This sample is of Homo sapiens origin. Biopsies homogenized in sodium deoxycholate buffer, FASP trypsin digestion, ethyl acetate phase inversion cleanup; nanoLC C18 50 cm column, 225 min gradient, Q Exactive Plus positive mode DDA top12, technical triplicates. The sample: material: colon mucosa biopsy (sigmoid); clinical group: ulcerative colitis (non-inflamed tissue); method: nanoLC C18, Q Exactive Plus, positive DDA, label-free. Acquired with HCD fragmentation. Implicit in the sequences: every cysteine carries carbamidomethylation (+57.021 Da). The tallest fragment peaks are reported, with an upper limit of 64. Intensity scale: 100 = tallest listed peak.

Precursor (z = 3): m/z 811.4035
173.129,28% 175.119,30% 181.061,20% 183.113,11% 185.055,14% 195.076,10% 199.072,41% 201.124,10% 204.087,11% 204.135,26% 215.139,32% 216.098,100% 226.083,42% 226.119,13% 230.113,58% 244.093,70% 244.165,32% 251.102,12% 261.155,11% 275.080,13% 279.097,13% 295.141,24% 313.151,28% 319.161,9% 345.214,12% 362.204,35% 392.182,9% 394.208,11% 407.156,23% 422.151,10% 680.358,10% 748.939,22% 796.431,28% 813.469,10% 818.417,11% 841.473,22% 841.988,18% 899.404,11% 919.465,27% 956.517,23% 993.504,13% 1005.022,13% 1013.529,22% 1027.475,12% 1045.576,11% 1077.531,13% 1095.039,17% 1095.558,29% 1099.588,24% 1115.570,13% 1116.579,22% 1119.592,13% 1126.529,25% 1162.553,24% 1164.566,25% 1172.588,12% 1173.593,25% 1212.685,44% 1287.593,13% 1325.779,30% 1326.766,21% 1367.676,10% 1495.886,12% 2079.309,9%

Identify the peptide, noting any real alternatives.
NEYDDNGEGIILFRPSHLTNK (0.99)

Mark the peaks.
a2 216.098 | b2-H2O 226.083 | b2 244.093 | y2 261.155 | y3 362.204 | b3 407.156 | y7 796.431 | y15++ 841.473 | y18++ 1013.529 | b18-NH3++ 1027.475 | y10 1212.685 | y11 1325.779 | y13 1495.886